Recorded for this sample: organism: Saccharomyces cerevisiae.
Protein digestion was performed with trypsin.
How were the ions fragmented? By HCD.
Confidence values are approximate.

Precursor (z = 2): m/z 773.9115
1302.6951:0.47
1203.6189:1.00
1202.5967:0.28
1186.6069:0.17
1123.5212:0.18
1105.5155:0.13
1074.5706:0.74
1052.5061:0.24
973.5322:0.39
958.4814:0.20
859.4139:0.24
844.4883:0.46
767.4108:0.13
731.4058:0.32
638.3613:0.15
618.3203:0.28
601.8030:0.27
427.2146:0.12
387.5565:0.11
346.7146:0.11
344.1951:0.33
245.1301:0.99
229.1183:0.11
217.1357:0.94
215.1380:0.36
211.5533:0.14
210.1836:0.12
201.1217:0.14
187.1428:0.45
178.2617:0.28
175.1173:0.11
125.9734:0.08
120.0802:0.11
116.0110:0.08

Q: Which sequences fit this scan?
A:
1. MLVETELLNELSR (high, 99%)

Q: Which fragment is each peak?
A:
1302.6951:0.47 y11
1203.6189:1.00 y10
1202.5967:0.28 ?
1186.6069:0.17 y10-NH3
1123.5212:0.18 ?
1105.5155:0.13 ?
1074.5706:0.74 y9
1052.5061:0.24 ?
973.5322:0.39 y8
958.4814:0.20 ?
859.4139:0.24 ?
844.4883:0.46 y7
767.4108:0.13 ?
731.4058:0.32 y6
638.3613:0.15 ?
618.3203:0.28 y5
601.8030:0.27 ?
427.2146:0.12 ?
387.5565:0.11 ?
346.7146:0.11 ?
344.1951:0.33 b3
245.1301:0.99 b2
229.1183:0.11 internal VE
217.1357:0.94 a2
215.1380:0.36 ?
211.5533:0.14 ?
210.1836:0.12 ?
201.1217:0.14 internal LS
187.1428:0.45 ?
178.2617:0.28 ?
175.1173:0.11 y1
125.9734:0.08 ?
120.0802:0.11 ?
116.0110:0.08 ?

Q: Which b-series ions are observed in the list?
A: b2 and b3.

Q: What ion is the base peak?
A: Assignment for m/z 1203.6189: y10, i.e. the last 10 residues (ETELLNELSR), charge 1+.